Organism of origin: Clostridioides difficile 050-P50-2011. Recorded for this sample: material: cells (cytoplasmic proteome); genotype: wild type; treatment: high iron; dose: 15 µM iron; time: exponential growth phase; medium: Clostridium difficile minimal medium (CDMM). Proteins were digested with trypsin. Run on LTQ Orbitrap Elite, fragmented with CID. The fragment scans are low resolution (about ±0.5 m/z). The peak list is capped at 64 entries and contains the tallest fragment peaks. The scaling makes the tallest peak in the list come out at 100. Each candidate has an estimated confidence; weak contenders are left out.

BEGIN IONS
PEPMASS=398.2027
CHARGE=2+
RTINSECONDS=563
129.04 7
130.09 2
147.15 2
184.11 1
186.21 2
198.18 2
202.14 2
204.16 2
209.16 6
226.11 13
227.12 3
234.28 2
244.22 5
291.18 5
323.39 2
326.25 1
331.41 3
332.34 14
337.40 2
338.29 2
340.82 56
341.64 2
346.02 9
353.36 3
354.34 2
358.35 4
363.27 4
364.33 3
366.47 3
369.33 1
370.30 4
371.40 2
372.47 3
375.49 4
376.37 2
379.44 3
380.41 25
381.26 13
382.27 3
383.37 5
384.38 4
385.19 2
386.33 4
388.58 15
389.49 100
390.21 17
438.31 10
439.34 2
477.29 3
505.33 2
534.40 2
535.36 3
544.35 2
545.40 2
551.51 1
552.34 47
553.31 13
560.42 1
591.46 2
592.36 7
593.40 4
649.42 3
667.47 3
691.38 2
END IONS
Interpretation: DKNFSGK (confident)
Modifications: none
Elemental formula: C34H54N10O12
Theoretical neutral mass: 794.3923 Da
Share of listed intensity explained: 58%
Cleavages seen: 6 of 6
Residues whose order the peaks leave open: none
Labelled peaks:
147.15: y1
204.16: y2
226.11: b2-18
244.22: b2
291.18: y3
340.82: y6^2
358.35: b3
389.49: precursor-18^2
438.31: y4
439.34: y4 M+1
477.29: a4
505.33: b4
535.36: y5-17
552.34: y5
553.31: y5 M+1
592.36: b5
649.42: b6